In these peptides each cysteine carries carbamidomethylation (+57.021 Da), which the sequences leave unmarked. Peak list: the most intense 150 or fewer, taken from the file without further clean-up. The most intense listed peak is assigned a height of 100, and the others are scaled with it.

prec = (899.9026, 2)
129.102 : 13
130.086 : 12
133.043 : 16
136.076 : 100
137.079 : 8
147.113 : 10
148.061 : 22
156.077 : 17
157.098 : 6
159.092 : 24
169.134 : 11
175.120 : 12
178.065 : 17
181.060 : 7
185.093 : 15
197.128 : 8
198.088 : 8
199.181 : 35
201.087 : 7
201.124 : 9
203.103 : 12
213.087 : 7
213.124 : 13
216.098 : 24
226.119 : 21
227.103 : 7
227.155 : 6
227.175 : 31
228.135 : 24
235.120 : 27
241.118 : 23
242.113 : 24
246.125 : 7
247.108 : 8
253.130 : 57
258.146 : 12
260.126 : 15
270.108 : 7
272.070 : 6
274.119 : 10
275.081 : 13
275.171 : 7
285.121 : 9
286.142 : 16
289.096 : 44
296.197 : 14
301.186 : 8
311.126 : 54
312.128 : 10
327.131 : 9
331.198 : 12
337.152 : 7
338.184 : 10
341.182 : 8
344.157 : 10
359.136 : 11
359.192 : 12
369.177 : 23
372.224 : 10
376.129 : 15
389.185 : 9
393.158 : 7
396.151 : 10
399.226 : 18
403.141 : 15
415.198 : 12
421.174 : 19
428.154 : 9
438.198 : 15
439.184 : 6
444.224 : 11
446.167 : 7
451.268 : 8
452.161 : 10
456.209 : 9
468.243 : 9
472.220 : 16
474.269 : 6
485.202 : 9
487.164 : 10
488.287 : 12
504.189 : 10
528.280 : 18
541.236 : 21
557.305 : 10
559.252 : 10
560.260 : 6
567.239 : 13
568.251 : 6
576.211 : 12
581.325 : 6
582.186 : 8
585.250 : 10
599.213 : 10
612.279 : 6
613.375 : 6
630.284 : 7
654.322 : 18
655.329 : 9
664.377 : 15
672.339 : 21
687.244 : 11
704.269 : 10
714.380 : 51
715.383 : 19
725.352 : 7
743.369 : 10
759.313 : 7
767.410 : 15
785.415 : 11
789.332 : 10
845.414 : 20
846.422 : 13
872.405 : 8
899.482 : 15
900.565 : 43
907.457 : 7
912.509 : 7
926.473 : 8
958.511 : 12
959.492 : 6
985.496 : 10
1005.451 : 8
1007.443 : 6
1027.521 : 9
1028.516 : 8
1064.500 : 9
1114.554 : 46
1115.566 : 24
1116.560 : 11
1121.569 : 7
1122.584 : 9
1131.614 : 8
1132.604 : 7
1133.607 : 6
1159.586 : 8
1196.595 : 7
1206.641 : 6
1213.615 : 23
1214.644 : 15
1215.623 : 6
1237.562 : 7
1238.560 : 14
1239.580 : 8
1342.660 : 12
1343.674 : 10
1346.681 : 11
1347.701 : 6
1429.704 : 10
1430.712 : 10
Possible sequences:
  IIGDWSIAETNCQYE [0.99]
Modified residues: only the fixed ones | Chemical formula: C78H115N19O28S | Calculated mass: 1797.7880 Da | Matched intensity: 27% | Bonds covered: 9 of 14 | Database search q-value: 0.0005 | Precursor neutral mass: 1797.791 Da
Peak identities: [(136.08, "imm. Y"), (311.13, "y_2"), (199.18, "a_2"), (227.18, "b_2"), (159.09, "imm. W"), (148.06, "y_1"), (672.34, "b_6"), (421.17, "y_3-H2O"), (399.23, "b_4"), (654.32, "b_6-H2O"), (472.22, "int. IGDW"), (133.04, "imm. C(cam)"), (286.14, "int. IGD"), (767.41, "b_7-H2O"), (376.13, "int. TNC"), (403.14, "int. NCQ"), (785.42, "b_7"), (359.14, "int. GDW"), (312.13, "y_2 iso1"), (452.16, "int. CQY"), (504.19, "int. TNCQ"), (599.21, "y_4"), (985.50, "b_9"), (655.33, "b_6-H2O iso1"), (582.19, "y_4-NH3"), (137.08, "imm. Y iso1"), (446.17, "int. GDWS"), (439.18, "y_3")]

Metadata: Enzyme: trypsin. Fragmentation | HCD.